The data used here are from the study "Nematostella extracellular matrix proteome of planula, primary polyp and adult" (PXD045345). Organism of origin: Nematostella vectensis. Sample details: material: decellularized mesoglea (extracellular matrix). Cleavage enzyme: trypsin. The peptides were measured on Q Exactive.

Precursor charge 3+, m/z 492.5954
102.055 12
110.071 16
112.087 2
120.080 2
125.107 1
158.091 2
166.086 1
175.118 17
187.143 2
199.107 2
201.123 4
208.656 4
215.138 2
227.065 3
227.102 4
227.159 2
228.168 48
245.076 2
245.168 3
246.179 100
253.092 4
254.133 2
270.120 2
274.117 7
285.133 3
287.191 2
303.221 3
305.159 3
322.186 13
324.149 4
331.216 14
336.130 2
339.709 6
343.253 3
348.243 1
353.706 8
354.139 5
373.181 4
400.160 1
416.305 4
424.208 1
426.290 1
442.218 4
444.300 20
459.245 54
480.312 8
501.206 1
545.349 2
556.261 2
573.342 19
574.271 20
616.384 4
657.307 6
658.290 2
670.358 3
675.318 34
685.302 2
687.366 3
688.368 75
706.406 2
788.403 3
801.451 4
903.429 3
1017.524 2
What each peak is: 175.12 = y1, 322.19 = y2, 459.25 = y3, 574.27 = y4, 675.32 = y5, 788.40 = y6, 903.43 = y7, 331.22 = b1, 444.30 = b2, 573.34 = b3, 688.37 = b4, 801.45 = b5, 1017.52 = b7, 158.09 = y1-NH3, 305.16 = y2-NH3, 442.22 = y3-NH3, 556.26 = y4-H2O, 657.31 = y5-H2O, 658.29 = y5-NH3, 426.29 = b2-H2O, 670.36 = b4-H2O, 303.22 = a1, 416.31 = a2, 545.35 = a3, 187.14 = internal IT-CO, 215.14 = internal IT, 227.07 = internal ED-H2O, 245.08 = internal ED, 253.09 = internal DH, 285.13 = internal HF, 336.13 = internal TDH-H2O, 354.14 = internal TDH, 400.16 = internal DHF, 501.21 = internal TDHF, 102.06 = E immonium, 110.07 = H immonium, 112.09 = R-NH3 immonium, 120.08 = F immonium
Proposed sequence: (+229.16)-TIEDITDHFR (very high)
Modifications: a TMT 6/10/11-plex tag on the N-terminus
Precursor mass error: +1.7 ppm
Protein's organism: Nematostella vectensis
Observed mass: 1474.764 Da
Order not fixed by the main ion series: none